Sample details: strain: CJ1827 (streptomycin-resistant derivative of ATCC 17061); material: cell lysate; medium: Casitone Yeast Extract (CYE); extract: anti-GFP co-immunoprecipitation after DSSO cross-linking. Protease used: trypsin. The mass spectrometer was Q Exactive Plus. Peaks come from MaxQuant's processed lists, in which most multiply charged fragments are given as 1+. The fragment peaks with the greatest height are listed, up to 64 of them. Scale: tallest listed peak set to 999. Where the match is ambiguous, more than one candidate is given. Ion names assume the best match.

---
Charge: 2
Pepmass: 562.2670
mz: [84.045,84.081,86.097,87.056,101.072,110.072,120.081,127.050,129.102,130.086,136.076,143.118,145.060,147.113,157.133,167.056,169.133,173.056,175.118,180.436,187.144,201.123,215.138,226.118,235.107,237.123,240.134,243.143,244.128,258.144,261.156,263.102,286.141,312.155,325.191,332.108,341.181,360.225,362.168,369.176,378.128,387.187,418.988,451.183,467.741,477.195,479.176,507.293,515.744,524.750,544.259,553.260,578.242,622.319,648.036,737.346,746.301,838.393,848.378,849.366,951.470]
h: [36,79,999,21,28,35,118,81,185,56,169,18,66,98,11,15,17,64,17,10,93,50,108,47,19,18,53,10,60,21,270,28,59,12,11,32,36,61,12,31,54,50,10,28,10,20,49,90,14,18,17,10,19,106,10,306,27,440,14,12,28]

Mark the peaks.
imm K-NH3	84.081
imm L/I	86.097
imm N	87.056
imm F	120.081
y1-H2O+	129.102
y1-NH3+	130.086
a2+	145.060
y1+	147.113
b2+	173.056
int(LT-CO)	187.144
int(LT)	215.138
int(DF-CO)	235.107
y2-H2O+	243.143
y2-NH3+	244.128
a3+	258.144
y2+	261.156
int(DF)	263.102
b3+	286.141
int(TDD)	332.108
y3+	360.225
int(DFV)	362.168
y6++	369.176
int(DDF)	378.128
b4+	387.187
int(DDFV)	477.195
int(TDDF)	479.176
y4+	507.293
y9-H2O++	524.750
p-H2O++	553.260
y5+	622.319
y6+	737.346
b7-H2O+	746.301
y7+	838.393
y8+	951.470

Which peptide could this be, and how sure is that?
GDLTDDFVNK
Match confidence: very high

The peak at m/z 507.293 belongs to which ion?
That peak, m/z 507.293, is y4+: the last 4 residues (FVNK), charge 1+.